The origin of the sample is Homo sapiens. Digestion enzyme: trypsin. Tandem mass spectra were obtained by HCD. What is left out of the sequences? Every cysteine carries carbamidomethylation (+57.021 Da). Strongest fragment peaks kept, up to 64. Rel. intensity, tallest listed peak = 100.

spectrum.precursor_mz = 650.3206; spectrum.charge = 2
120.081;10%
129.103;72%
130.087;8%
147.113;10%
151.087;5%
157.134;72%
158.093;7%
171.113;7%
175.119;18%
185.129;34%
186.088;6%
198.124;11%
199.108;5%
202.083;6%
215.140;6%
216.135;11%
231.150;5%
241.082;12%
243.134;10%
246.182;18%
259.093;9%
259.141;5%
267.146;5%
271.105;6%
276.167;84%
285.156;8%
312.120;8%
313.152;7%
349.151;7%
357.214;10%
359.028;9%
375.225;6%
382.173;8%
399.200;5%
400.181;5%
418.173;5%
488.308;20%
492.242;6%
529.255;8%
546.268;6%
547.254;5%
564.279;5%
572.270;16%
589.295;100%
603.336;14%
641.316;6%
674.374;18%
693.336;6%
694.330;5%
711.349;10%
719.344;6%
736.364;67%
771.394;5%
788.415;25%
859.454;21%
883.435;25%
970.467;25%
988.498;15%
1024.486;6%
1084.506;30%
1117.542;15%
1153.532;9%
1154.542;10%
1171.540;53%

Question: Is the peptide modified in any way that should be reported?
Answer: Modifications to report: none.

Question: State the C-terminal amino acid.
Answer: Arginine, i.e. R.

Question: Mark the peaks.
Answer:
  175.119 y1 +R
  276.167 y2 +T
  492.242 y4 +SE
  589.295 y5 +P
  736.364 y6 +F
  883.435 y7 +F
  970.467 y8 +S
  1084.506 y9 +N
  1171.540 y10 +S
  216.135 b2 +KS
  564.279 b5 +NSF
  711.349 b6 +F
  158.093 y1-NH3
  259.141 y2-NH3
  572.270 y5-NH3
  719.344 y6-NH3
  1153.532 y10-H2O
  198.124 b2-H2O
  199.108 b2-NH3
  313.152 b3-NH3
  399.200 b4-H2O
  400.181 b4-NH3
  546.268 b5-H2O
  547.254 b5-NH3
  693.336 b6-H2O
  641.316 prec-H2O++
  202.083 SN internal
  349.151 NSF internal
  120.081 Imm-F
  1154.542 y10-H2O M+1

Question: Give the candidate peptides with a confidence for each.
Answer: KSNSFFPSETR (0.99)

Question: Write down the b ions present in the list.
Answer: b2, b5 and b6.

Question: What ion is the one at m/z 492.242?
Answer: Identity of m/z 492.242: y4 - the last 4 residues (SETR), charge 1+.

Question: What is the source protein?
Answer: Dual specificity tyrosine-phosphorylation-regulated kinase 4 (DYRK4, Q9NR20), residues 417 to 427.

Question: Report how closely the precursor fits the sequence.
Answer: The m/z should be 650.3200 in theory, so the error is +0.9 ppm.